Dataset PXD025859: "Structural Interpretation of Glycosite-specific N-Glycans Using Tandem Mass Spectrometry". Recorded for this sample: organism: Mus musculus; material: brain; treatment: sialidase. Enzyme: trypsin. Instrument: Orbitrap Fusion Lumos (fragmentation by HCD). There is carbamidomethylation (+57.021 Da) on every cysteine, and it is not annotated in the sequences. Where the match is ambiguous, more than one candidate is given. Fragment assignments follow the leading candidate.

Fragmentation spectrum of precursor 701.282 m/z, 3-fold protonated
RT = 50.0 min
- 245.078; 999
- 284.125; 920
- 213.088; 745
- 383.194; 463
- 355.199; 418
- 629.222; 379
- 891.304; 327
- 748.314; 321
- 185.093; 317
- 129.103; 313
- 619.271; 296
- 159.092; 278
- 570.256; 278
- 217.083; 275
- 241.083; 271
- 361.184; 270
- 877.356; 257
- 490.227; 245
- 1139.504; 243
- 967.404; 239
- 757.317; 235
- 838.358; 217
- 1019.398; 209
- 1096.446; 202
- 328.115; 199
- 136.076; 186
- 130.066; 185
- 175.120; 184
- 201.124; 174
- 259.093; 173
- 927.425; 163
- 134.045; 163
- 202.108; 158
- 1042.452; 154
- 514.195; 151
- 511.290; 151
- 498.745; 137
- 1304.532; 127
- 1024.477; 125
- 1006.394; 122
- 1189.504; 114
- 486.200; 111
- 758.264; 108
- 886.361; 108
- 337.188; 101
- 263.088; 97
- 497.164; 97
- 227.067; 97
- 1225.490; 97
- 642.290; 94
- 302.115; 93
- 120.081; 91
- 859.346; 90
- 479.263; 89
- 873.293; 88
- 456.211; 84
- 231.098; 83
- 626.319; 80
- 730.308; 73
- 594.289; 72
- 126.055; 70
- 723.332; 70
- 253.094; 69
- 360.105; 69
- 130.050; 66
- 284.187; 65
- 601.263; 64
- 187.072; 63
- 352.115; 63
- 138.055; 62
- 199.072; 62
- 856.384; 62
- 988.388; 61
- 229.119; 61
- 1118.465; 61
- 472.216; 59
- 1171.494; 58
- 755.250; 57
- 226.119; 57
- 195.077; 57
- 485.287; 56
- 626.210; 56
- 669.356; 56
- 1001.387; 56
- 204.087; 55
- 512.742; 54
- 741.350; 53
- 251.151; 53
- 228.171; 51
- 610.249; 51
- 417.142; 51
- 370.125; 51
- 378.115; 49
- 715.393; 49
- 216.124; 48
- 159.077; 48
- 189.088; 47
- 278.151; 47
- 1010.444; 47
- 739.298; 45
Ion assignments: 175.120 y1, 361.184 y3, 490.227 y4, 619.271 y5, 748.314 y6, 877.356 y7, 1006.394 y8, 229.119 b2, 479.263 b4, 594.289 b5, 723.332 b6, 838.358 b7, 967.404 b8, 1096.446 b9, 1225.490 b10, 472.216 y4-H2O, 601.263 y5-H2O, 730.308 y6-H2O, 859.346 y7-H2O, 988.388 y8-H2O, 201.124 a2, 360.105 int(DQ[+0.9840]D), 497.164 int(HDQ[+0.9840]D)
Candidate: DLIHDQ[+0.9840]DEEEEEEEGQ[+0.9840]R
Probability correct: 99%
Modified residues: deamidation on Q6 and deamidation on Q16; Chemical formula: C83H124N22O42; Monoisotopic mass: 2100.8243 Da; Intensity explained: 22%; Source protein: NSFL1 cofactor p47 (Nsfl1c, Q9CZ44); Protein positions: 77-93